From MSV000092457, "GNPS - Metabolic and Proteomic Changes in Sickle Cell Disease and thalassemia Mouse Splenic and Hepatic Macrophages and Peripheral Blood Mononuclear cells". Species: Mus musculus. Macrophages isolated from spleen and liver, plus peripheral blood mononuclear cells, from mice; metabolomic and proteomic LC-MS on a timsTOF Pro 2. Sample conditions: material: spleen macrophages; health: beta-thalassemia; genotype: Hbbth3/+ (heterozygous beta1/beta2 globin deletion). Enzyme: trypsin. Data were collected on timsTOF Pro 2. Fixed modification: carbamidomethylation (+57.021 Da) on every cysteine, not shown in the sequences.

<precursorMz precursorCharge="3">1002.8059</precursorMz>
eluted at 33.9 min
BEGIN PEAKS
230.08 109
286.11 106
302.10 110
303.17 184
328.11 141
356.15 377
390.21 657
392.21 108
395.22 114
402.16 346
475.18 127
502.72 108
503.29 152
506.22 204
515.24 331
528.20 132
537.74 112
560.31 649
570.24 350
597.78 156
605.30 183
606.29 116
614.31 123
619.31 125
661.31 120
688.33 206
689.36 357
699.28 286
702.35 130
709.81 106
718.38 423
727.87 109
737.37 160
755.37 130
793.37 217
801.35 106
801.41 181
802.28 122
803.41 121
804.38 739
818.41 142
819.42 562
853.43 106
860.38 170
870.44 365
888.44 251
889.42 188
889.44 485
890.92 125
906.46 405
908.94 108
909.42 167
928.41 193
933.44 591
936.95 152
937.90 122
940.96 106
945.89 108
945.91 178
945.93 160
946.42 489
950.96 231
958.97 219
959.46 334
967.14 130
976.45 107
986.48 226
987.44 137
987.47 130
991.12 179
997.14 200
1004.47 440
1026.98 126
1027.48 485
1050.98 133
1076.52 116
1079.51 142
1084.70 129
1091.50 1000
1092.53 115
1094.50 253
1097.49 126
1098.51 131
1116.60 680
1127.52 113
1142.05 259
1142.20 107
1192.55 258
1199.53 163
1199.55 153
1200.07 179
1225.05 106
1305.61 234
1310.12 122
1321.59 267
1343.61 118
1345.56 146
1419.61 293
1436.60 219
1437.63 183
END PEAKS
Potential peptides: {"VLDNYLTSPLPEEVDETSAEDEGISQR": "secure"}
Monoisotopic mass: 3005.3989 Da | Precursor error: -1.0 ppm | Organism: Mus musculus | Observed mass: 3005.396 Da | Order not fixed by the main ion series: V1-Y5, P9-L10, P11-V14, Q26-R27
Annotated peaks:
303.17  y2
390.21  y3
503.29  y4
560.31  y5
689.36  y6
804.38  y7
933.44  y8
1004.47  y9
1091.50  y10
1192.55  y11
1321.59  y12
1436.60  y13
945.91  y17++
1050.98  y19++
1094.50  y20++
605.30  b5
718.38  b6
819.42  b7
906.46  b8
1116.60  b10
987.44  y9-NH3
537.74  y10-NH3++
1419.61  y13-NH3
709.81  y13-H2O++
801.41  b7-H2O
888.44  b8-H2O
889.42  b8-NH3
986.48  b9-NH3
997.14  p-NH3+++
230.08  internal-DN
302.10  internal-DEG
356.15  internal-PEE
506.22  internal-LDNY
570.24  internal-PEEVD
699.28  internal-PEEVDE